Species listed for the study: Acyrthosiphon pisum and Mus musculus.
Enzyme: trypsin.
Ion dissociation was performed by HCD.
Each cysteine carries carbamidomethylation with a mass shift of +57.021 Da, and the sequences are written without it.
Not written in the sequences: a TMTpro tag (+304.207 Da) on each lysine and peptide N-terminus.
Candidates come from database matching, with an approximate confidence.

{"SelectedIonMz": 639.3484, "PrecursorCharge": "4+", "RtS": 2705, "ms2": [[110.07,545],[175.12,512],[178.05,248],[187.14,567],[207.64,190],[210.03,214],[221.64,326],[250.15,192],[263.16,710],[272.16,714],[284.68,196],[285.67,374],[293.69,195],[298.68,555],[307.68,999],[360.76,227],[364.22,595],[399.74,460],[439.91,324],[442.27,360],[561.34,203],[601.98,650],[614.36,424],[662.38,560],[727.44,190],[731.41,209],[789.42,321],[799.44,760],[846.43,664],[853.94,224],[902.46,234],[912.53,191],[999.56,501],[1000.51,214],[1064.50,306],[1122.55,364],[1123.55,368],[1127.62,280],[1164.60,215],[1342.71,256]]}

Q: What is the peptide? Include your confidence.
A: HTALAANTQSQQSIHTTTLAR
Confidence: 0.99
Other candidates: n/a

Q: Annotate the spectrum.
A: 110.07 (H immonium), 175.12 (y1), 221.64 (b1^2), 263.16 (b2-H2O^2), 272.16 (b2^2), 298.68 (b3-H2O^2), 307.68 (b3^2), 364.22 (b4^2), 399.74 (b5^2), 442.27 (b1), 561.34 (y5), 614.36 (b3), 662.38 (y6), 727.44 (b4), 799.44 (y7), 912.53 (y8), 999.56 (y9), 1127.62 (y10), 1342.71 (y12)

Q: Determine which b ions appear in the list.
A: b1, b2, b3, b4 and b5.

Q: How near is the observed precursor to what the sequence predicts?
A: Against the calculated m/z of 639.3469, the error is +2.4 ppm.

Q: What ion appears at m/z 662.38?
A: m/z 662.38 = y6; the last 6 residues (TTTLAR), charge 1+.